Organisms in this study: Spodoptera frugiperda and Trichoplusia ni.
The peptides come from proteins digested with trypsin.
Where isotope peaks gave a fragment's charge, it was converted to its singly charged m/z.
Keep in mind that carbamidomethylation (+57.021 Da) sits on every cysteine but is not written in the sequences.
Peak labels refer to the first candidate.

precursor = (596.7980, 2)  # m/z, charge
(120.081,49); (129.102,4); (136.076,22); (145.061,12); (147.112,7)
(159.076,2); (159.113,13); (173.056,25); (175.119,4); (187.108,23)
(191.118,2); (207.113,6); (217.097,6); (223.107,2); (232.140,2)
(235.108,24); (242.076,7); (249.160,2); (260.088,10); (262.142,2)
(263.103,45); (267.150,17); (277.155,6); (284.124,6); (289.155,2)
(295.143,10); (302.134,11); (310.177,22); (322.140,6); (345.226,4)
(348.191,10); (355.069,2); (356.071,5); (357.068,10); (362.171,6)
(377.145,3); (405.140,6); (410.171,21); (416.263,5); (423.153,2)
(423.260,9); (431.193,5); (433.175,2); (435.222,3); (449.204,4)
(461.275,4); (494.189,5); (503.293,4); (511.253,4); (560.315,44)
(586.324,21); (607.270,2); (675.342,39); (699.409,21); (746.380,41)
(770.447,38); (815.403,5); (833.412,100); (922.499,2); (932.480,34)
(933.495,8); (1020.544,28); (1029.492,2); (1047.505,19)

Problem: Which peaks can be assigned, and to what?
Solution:
  770.447 y6
  1020.544 y8
  173.056 b1
  310.177 y2
  136.076 immonium Y
  699.409 y5
  586.324 y4
  145.061 a1
  260.088 b2
  348.191 YAI internal
  423.260 y3
  242.076 b2-H2O
  147.112 y1
  405.140 b3-H2O
  322.140 SYA internal
  494.189 b4
  129.102 y1-H2O
  461.275 AIYI internal
  511.253 YAIY internal
  435.222 SYAI internal
  423.153 b3
  607.270 b5

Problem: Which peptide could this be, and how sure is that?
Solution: [Carbamyl]-ESYAIYIYK (prob. 90%)

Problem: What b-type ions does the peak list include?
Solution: b1, b2, b3, b4 and b5.

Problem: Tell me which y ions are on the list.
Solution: y1, y2, y3, y4, y5, y6 and y8.

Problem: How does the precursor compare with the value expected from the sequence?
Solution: The m/z should be 596.7979 in theory, so the error is +0.2 ppm.

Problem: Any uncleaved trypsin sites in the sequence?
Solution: None present.